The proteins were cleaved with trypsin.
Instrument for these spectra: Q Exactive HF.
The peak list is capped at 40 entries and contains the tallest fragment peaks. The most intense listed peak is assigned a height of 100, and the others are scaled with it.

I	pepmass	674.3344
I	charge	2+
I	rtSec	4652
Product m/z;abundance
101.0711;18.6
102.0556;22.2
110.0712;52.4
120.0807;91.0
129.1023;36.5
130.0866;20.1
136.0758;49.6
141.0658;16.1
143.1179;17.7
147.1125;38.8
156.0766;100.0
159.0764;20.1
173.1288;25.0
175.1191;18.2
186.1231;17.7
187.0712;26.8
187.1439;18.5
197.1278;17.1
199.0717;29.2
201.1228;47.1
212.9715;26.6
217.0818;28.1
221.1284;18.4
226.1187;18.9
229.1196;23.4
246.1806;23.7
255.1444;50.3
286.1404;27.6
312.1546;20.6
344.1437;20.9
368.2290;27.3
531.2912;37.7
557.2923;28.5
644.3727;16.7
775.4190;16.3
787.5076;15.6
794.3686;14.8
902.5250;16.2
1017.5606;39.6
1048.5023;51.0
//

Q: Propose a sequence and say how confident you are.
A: ADIGDTMIYLVH
Certainty: 99%

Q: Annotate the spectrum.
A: y(1) (156.0766), y(2) (255.1444), y(3) (368.2290), y(4) (531.2912), y(5) (644.3727), y(6) (775.4190), y(9) (1048.5023), b(2) (187.0712), a(2) (159.0764), internal-DIG (286.1404), imm(H) (110.0712), imm(Y) (136.0758)

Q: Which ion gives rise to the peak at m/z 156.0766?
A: The peak at m/z 156.0766 is assigned to y(1), which represents the last residue (H), charge 1+.